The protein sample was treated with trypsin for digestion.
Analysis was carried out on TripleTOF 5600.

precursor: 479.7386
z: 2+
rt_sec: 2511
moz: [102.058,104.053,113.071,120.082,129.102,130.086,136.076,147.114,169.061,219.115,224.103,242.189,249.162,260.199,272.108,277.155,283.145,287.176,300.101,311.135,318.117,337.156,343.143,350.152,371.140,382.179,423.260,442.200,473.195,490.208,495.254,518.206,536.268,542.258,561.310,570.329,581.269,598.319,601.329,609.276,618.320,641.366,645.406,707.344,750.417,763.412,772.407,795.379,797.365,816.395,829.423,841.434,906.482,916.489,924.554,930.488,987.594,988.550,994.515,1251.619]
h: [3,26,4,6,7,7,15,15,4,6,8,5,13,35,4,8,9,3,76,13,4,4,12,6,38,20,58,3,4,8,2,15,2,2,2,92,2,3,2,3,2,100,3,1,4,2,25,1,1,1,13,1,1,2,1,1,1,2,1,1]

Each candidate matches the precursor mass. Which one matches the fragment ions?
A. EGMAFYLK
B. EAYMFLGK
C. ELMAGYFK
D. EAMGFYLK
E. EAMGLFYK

The answer is A. Matched ions (b and y): 8 for A, 2 for B, 2 for C, 5 for D and 3 for E.

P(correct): 0.99
Interpreted peaks:
imm. M: 104.053
imm. F: 120.082
y1-H2O: 129.102
y1-NH3: 130.086
imm. Y: 136.076
y1: 147.114
b2-H2O: 169.061
int. AF: 219.115
y2: 260.199
y4-NH3²⁺: 277.155
b3-H2O: 300.101
b3: 318.117
int. MAF: 350.152
b4-H2O: 371.140
int. AFY: 382.179
y3: 423.260
b5-H2O: 518.206
y4: 570.329
y5: 641.366
y6: 772.407
y7: 829.423